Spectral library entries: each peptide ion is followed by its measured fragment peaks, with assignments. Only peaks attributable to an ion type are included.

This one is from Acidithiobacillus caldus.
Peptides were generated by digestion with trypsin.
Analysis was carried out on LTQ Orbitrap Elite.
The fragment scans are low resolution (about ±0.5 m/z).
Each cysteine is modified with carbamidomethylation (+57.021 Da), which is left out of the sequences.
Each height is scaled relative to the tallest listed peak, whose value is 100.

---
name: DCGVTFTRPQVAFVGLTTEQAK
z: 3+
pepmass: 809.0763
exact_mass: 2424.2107
mass_to_charge: [404.30, 432.21, 460.29, 475.33, 533.31, 576.41, 577.37, 662.45, 666.99, 677.47, 740.49, 790.01, 790.51, 791.45, 847.58, 848.56, 873.55, 875.06, 925.60, 946.63, 947.14, 997.63, 1075.67]
intensity: [9, 13, 7, 14, 8, 30, 9, 21, 29, 29, 51, 65, 100, 54, 98, 27, 17, 32, 30, 28, 23, 73, 37]
annotation: ["a4", "b4", "b8-H2O²⁺", "y4", "b5", "y5", "y5+i", "b6-H2O", "b12²⁺", "y6", "b13²⁺", "b14²⁺", "y7", "y7+i", "y8", "y8+i", "y16²⁺", "b16²⁺", "b17²⁺", "y9", "y17²⁺", "y18²⁺", "y20²⁺"]
Confidence in the match: very high, 99%

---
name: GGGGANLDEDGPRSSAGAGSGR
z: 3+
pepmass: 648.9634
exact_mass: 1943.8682
mass_to_charge: [272.17, 300.16, 376.25, 397.19, 398.22, 414.19, 447.30, 501.88, 504.32, 510.29, 527.35, 530.35, 587.89, 592.01, 611.37, 700.97, 709.93, 749.48, 754.47, 766.48, 823.49, 859.03, 886.46]
intensity: [6, 12, 4, 28, 3, 2, 1, 8, 9, 22, 9, 69, 16, 10, 16, 3, 78, 7, 4, 51, 100, 16, 12]
annotation: ["a5", "b5", "y4", "b6-NH3", "b6-NH3+i", "b6", "y5", "y11²⁺", "y6", "b7-NH3", "b7", "y12²⁺", "y13²⁺", "y19³⁺", "y20³⁺", "y15-H2O²⁺", "y15²⁺", "y9", "b9-NH3", "y16²⁺", "y17²⁺", "y18²⁺", "b10"]
Confidence in the match: very high, 99%